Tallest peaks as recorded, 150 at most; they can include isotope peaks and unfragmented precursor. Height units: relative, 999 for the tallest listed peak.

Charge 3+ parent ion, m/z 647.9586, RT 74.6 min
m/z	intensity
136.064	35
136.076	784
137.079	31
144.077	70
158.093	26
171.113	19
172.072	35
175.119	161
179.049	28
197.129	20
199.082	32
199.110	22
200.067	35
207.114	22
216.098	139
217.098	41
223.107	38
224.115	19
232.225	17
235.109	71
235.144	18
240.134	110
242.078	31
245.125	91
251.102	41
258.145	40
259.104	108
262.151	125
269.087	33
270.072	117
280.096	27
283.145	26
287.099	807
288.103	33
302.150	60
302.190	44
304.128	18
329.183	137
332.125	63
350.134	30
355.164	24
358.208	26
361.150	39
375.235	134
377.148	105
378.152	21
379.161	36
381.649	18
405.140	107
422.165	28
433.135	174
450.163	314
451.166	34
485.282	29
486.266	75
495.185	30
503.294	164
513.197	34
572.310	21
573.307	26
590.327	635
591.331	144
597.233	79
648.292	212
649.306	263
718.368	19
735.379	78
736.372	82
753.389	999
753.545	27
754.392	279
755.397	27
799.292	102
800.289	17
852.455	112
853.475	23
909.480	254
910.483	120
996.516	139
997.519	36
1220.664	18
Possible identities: {"[+57.0215]-NDYFSDFSGVYSQISR": "85%"}
Modified residues: carbamidomethylation on the N-terminus
Formula: C86H120N22O30
Calculated mass: 1940.8541 Da
Error: -0.1 ppm
Residues the ladder does not order: S5-D6
Annotation:
y1	175.119
y2	262.151
y3	375.235
y4	503.294
y5	590.327
y6	753.389
y7	852.455
y8	909.480
y9	996.516
b1	172.072
b2	287.099
b3	450.163
b4	597.233
b6	799.292
y1-NH3	158.093
y2-NH3	245.125
y3-NH3	358.208
y4-H2O	485.282
y4-NH3	486.266
y5-H2O	572.310
y6-H2O	735.379
b2-H2O	269.087
b2-NH3	270.072
b3-NH3	433.135
a1	144.077
a2	259.104
a3	422.165
int FS-CO	207.114
int SQ	216.098
int FS-H2O	217.098
int YS-CO	223.107
int FS	235.109
int YS	251.102
int SQI	329.183
int FSD-H2O	332.125
int FSD	350.134
int YSQ-H2O	361.150
int YSQ	379.161
int DYFS	513.197
Y immonium	136.076
Y immonium iso1	137.079
b2 iso1	288.103
b3 iso1	451.166
y5 iso1	591.331
y6 iso1	754.392
y6 iso2	755.397
b6 iso1	800.289
y8 iso1	910.483
y9 iso1	997.519

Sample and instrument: The protease used was trypsin. Instrument = Q Exactive HF; fragmentation = HCD.